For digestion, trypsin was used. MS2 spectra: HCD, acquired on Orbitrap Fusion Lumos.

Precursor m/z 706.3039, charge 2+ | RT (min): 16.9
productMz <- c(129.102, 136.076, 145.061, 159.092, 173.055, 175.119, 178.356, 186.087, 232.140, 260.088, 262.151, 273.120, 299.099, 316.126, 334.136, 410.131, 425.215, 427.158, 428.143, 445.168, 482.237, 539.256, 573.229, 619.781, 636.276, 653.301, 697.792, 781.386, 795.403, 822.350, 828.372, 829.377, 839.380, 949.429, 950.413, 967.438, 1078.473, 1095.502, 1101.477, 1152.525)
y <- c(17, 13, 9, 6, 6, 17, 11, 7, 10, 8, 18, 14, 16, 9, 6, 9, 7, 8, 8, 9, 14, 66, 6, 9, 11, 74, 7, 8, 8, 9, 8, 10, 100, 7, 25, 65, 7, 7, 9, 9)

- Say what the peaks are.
  136.076 → Imm-Y
145.061 → a2
159.092 → Imm-W
173.055 → b2
175.119 → y1
186.087 → internal GQ
260.088 → b3
262.151 → y2
273.120 → internal SGQ
299.099 → b4-H2O
425.215 → y3
427.158 → b5-H2O
428.143 → b5-NH3
445.168 → b5
482.237 → y4
539.256 → y5
573.229 → b6
636.276 → y6-NH3
653.301 → y6
697.792 → p-NH3²⁺
822.350 → y7-NH3
839.380 → y7
949.429 → y8-H2O
950.413 → y8-NH3
967.438 → y8
1078.473 → y9-NH3
1095.502 → y9
1152.525 → y10

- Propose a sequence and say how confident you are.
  {"GDSGQQWNGGYSR": "confident, 99%"}

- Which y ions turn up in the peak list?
  y1, y2, y3, y4, y5, y6, y7, y8, y9 and y10.

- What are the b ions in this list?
  b2, b3, b5 and b6.

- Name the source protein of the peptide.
  Polyadenylate-binding protein RBP47B (RBP47B, Q0WW84), residues 400 to 412; it is shared, with other genes numbering 1.

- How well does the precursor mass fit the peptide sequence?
  Since the calculated m/z is 706.3029, the error works out to +1.4 ppm.